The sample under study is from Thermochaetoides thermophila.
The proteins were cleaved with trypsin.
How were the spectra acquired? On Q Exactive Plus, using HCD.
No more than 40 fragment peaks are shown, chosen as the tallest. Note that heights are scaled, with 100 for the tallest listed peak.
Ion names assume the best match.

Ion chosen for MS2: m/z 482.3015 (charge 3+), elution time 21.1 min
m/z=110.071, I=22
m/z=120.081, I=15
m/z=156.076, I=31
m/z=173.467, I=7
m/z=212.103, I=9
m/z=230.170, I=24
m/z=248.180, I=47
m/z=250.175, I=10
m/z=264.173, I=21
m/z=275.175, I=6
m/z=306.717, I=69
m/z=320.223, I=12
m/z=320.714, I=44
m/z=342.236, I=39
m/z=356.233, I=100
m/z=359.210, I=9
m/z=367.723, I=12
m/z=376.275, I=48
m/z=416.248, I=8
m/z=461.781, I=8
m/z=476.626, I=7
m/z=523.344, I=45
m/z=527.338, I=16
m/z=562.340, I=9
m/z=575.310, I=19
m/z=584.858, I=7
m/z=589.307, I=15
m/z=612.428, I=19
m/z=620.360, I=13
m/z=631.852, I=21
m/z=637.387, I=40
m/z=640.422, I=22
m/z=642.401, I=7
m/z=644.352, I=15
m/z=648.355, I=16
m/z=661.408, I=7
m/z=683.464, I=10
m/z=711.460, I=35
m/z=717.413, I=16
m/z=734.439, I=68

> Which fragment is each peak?
y1 376.275; y2 523.344; y3 637.387; y4 734.439; y4 2+ 367.723; b5 527.338; b5 2+ 264.173; b6 640.422; b6 2+ 320.714; b7 711.460; b7 2+ 356.233; b9 2+ 461.781; y3-NH3 620.360; y4-NH3 717.413; y4-NH3 2+ 359.210; a6 612.428; a7 683.464; parent-NH3 3+ 476.626; immonium F 120.081

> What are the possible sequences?
LRLGSIAPNFK[TMT6plex] (confidence 90%)